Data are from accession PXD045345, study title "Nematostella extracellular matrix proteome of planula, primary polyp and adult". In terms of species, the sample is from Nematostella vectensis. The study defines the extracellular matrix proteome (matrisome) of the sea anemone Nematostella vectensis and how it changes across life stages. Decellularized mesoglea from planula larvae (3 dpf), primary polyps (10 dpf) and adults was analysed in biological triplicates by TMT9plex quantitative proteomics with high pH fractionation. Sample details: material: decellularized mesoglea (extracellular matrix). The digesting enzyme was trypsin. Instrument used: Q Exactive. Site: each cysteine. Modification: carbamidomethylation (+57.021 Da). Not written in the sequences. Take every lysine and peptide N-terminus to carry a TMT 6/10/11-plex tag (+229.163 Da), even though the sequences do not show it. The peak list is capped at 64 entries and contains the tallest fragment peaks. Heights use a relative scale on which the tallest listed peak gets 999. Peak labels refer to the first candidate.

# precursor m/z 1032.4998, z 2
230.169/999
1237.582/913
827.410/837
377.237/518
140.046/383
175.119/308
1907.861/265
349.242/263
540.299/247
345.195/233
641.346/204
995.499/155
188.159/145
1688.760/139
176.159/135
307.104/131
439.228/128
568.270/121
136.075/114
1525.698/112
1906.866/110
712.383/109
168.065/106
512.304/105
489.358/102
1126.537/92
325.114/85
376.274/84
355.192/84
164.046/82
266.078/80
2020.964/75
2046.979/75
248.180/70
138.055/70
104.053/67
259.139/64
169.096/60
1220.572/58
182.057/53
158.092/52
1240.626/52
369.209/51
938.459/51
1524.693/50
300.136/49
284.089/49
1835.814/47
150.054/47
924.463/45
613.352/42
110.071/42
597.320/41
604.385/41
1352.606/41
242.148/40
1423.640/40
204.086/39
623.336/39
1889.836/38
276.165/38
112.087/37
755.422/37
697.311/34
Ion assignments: 175.119 is y1+ +R, 276.165 is y2+ +T, 439.228 is y3+ +Y, 568.270 is y4+ +E, 697.311 is y5+ +E, 938.459 is y7+ +LQ, 1237.582 is y10+ +PAM, 1352.606 is y11+ +D, 1423.640 is y12+ +A, 1524.693 is y13+ +T, 377.237 is b1+ +F, 540.299 is b2+ +Y, 641.346 is b3+ +T, 712.383 is b4+ +A, 827.410 is b5+ +D, 924.463 is b6+ +P, 995.499 is b7+ +A, 1126.537 is b8+ +M, 158.092 is y1-NH3+, 259.139 is y2-NH3+, 623.336 is b3-H2O+, 349.242 is a1+, 512.304 is a2+, 613.352 is a3+, 169.096 is internal PA, 242.148 is internal LQ, 300.136 is internal PAM, 104.053 is Imm-M, 112.087 is Imm-R-NH3, 136.075 is Imm-Y, 230.169 is cleaved tag
Sequence: FYTADPAMLQEEYTR
Assignment confidence: 0.99
Backbone bonds with an ion: 13 of 14
Source protein: FERM, RhoGEF and pleckstrin domain-containing protein 2 (NEMVEDRAFT_v1g216385, A7SRN5)
Residues: 102-116